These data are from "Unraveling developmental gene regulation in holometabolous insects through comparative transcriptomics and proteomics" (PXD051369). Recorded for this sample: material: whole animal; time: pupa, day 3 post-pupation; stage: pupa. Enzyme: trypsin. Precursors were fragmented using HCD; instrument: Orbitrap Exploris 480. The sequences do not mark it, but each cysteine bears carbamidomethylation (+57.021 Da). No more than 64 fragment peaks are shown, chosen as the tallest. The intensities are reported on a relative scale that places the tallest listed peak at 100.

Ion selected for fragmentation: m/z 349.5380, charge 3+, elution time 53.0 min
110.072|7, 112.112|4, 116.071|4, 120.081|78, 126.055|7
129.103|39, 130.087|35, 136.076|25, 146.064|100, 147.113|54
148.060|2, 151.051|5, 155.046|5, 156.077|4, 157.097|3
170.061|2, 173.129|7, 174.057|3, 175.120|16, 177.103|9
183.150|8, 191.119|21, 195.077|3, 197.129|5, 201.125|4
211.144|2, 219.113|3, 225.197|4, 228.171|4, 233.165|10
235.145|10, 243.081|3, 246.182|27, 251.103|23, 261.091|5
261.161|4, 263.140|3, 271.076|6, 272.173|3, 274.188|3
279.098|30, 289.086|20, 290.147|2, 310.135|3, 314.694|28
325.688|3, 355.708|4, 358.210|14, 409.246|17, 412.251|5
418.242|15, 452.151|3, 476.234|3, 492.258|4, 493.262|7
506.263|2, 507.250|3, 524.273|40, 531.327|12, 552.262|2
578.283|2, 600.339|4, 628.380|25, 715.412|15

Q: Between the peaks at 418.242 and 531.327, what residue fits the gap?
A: gap=113.085; residue=leucine or isoleucine (L/I); residue mass=113.084

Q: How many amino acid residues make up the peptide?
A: Residue count: 9.

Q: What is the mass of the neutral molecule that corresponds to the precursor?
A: The value is 1045.592 Da, the product of (m/z − 1.00728) and 3.

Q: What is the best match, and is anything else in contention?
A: AFLSPIKDR (confidence 99%)

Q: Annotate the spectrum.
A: 120.081 (Imm-F) | 175.120 (y1) | 191.119 (a2) | 219.113 (b2) | 290.147 (y2) | 314.694 (y5(2+)) | 358.210 (y6(2+)) | 418.242 (y3) | 531.327 (y4) | 628.380 (y5) | 715.412 (y6)

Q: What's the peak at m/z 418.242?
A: m/z 418.242 is identified as y3, representing the last 3 residues (KDR), charge 1+.

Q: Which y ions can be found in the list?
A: y1, y2, y3, y4, y5 and y6.

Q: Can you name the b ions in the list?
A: b2.

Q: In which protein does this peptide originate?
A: Glucose-methanol-choline oxidoreductase N-terminal domain-containing protein (101741674, A0A8R2R0S0), residues 259 to 267.